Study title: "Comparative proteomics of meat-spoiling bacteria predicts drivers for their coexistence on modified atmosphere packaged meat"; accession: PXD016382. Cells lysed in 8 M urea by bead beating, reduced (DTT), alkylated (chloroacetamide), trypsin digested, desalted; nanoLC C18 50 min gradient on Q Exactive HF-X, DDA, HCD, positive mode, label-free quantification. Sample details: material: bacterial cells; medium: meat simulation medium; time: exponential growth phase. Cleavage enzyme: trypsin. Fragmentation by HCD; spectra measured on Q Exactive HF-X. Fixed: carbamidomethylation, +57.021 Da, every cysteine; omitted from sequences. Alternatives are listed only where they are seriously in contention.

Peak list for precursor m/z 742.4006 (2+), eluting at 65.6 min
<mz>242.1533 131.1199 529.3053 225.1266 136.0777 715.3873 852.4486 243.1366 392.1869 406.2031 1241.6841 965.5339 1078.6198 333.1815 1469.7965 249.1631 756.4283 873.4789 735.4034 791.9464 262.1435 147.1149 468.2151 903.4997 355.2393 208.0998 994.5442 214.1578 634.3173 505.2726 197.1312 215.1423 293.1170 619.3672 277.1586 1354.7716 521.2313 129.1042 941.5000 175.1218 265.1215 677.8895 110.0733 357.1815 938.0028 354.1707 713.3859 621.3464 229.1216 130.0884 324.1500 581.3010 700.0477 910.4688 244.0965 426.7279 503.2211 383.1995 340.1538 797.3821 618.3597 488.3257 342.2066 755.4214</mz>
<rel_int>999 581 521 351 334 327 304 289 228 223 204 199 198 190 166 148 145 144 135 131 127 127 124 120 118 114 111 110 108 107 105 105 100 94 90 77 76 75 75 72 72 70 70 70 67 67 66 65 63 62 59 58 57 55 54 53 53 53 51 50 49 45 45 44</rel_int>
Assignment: [-17.0265]-QLDQLFHMTLVR
Certainty: strong
Mods: cyclisation to pyroglutamate on the N-terminus | Calculated mass: 1482.7653 Da | Explained intensity: 15% | Cleavages seen: 8 of 11 | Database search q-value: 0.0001 | Source protein: Uncharacterized protein (BTBSAS_30036, A0A1D2JQY4) | Protein positions: 142-153 | Protein's organism: Brochothrix thermosphacta | Precursor neutral mass: 1482.787 Da
Peak assignments:
| m/z | ion |
|---|---|
| 225.1266 | b2 |
| 756.4283 | y6 |
| 468.2151 | b4 |
| 903.4997 | y7 |
| 208.0998 | b2-NH3 |
| 197.1312 | a2 |
| 619.3672 | y5 |
| 175.1218 | y1 |
| 110.0733 | imm(H) |
| 581.3010 | b5 |
| 340.1538 | b3 |
| 488.3257 | y4 |